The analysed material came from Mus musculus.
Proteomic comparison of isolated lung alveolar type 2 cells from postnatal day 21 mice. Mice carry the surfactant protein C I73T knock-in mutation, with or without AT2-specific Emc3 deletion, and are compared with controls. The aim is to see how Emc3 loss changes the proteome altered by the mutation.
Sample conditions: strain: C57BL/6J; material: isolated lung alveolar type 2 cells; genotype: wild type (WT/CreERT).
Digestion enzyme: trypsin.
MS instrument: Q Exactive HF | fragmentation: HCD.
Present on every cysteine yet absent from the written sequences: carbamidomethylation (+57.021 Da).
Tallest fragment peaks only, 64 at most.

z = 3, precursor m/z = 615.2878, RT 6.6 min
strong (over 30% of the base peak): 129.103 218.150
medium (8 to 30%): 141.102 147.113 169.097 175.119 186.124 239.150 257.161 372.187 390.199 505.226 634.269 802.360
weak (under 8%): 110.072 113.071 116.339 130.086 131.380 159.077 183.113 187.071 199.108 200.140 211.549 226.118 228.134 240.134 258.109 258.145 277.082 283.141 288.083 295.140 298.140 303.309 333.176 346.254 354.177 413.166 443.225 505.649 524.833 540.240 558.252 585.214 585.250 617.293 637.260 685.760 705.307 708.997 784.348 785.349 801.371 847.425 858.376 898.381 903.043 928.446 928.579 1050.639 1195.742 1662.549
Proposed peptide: GKADAGKDANNPAEN(+0.98)GDAK
Assignment confidence: 99%
Competing matches: nothing close
Elemental formula: C73H118N24O32
Theoretical neutral mass: 1842.8344 Da
Precursor mass error: +3.9 ppm
Species: Mus musculus
Measured neutral mass: 1842.842 Da
Order not fixed by the main ion series: G1-K2, G6-N10
Interpreted peaks: y1-H2O 129.10 | y2 218.15 | b2 186.12 | y8 802.36 | y5 505.23 | y4 390.20 | b2-NH3 169.10 | y1 147.11 | b3 257.16 | b4 372.19 | b3-H2O 239.15 | y6 634.27 | int AD 187.07 | int PAEN(+0.98)GD 585.21 | y7 705.31 | y1-NH3 130.09 | int AD-CO 159.08 | int PAE 298.14 | int N(+0.98)GD 288.08 | b5 443.23 | y2-H2O 200.14 | b10 928.45 | b4-H2O 354.18 | int ADA 258.11 | int PAEN(+0.98) 413.17 | y16-H2O(2+) 785.35 | b3-NH3 240.13 | y8-H2O 784.35 | y3 333.18 | int NPA 283.14